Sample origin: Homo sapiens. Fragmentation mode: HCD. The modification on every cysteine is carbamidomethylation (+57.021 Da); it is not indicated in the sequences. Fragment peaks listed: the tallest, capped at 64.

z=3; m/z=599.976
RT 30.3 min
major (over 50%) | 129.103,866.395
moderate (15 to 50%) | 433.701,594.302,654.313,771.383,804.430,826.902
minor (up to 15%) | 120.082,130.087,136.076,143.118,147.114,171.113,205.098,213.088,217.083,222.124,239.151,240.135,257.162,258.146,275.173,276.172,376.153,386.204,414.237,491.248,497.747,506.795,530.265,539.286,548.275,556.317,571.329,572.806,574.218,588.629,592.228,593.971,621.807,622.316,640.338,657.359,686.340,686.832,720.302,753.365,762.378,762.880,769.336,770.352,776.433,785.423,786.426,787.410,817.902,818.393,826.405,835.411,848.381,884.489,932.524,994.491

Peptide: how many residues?
Number of residues: 15.

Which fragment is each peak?
m/z 147.114: y_1
m/z 275.173: y_2
m/z 491.248: y_4
m/z 654.313: y_5
m/z 769.336: y_6
m/z 866.395: y_7
m/z 433.701: y_7^2
m/z 994.491: y_8
m/z 497.747: y_8^2
m/z 621.807: y_10^2
m/z 771.383: y_13^2
m/z 835.411: y_14^2
m/z 257.162: b_2
m/z 556.317: b_5
m/z 657.359: b_6
m/z 804.430: b_7
m/z 932.524: b_8
m/z 572.806: b_10^2
m/z 762.378: b_13^2
m/z 826.405: b_14^2
m/z 129.103: y_1-18
m/z 130.087: y_1-17
m/z 258.146: y_2-17
m/z 386.204: y_3-18
m/z 848.381: y_7-18
m/z 826.902: y_14-17^2
m/z 239.151: b_2-18
m/z 240.135: b_2-17
m/z 539.286: b_5-17
m/z 640.338: b_6-17
m/z 786.426: b_7-18
m/z 787.410: b_7-17
m/z 753.365: b_13-18^2
m/z 776.433: a_7
m/z 593.971: precursor-18^3
m/z 594.302: precursor-17^3
m/z 143.118: GL-28 internal
m/z 171.113: GL internal
m/z 213.088: PD internal
m/z 217.083: SE internal
m/z 276.172: FK internal
m/z 376.153: PDY internal
m/z 592.228: PDYSE internal
m/z 120.082: F immonium
m/z 136.076: Y immonium
m/z 762.880: b_13^2 iso1

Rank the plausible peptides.
#1 KQGLETFKPDYSEQK (near certain, 99%)

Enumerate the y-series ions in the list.
y1, y2, y4, y5, y6, y7, y8, y10, y13 and y14.

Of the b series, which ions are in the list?
b2, b5, b6, b7, b8, b10, b13 and b14.